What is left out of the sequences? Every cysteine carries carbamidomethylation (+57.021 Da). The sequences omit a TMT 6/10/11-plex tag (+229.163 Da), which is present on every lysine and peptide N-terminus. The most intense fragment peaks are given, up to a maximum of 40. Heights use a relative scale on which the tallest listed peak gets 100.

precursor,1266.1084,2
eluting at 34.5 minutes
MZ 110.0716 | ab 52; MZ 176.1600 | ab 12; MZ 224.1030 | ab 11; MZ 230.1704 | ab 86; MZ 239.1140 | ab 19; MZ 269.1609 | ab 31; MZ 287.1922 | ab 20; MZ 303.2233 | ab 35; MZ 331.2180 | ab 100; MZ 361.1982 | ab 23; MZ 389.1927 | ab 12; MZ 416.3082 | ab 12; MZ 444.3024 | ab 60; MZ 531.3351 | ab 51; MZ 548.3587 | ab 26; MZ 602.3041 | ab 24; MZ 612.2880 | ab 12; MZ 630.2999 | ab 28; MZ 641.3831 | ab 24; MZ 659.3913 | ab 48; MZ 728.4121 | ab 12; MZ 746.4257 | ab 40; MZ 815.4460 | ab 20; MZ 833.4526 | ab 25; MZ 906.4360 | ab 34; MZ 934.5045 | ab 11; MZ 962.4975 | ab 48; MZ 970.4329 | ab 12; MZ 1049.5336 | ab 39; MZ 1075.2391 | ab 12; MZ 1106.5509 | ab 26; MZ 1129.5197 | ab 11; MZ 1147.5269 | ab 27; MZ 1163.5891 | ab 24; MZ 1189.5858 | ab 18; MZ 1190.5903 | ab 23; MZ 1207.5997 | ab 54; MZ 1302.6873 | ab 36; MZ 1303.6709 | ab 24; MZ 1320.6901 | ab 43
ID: TLSQSSESGTLPSGPPGHTM[+15.9949]EVS (prob. 45%); TLSQSSESGTLPSGPP[+15.9949]GHTMEVS (prob. 45%)
Organism: Mus musculus | Precursor neutral mass: 2530.202 Da
Matched peaks, taking the likeliest candidate: 110.0716 -> imm H, 230.1704 -> tag ion, 239.1140 -> internal-HT, 303.2233 -> a1, 331.2180 -> b1, 389.1927 -> internal-PPGH, 416.3082 -> a2, 444.3024 -> b2, 531.3351 -> b3, 641.3831 -> b4-H2O, 659.3913 -> b4, 728.4121 -> b5-H2O, 746.4257 -> b5, 815.4460 -> b6-H2O, 833.4526 -> b6, 906.4360 -> y9-CH4SO, 934.5045 -> a7, 962.4975 -> b7, 970.4329 -> y9, 1049.5336 -> b8, 1106.5509 -> b9, 1189.5858 -> b10-H2O, 1190.5903 -> b10-H2O iso1, 1207.5997 -> b10, 1302.6873 -> b11-H2O, 1303.6709 -> b11-NH3, 1320.6901 -> b11

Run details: The analysed material came from Mus musculus. Sample conditions: strain: C57BL/6 background; material: tibialis anterior muscle; health: mixed: healthy and Duchenne muscular dystrophy models; time: 80 weeks of age; multiplexed genotypes: wild type, mdx, mdx52 (3 mice each); fraction: IEF fraction 47. The protease used was trypsin. Instrument: Q Exactive; fragmentation: HCD.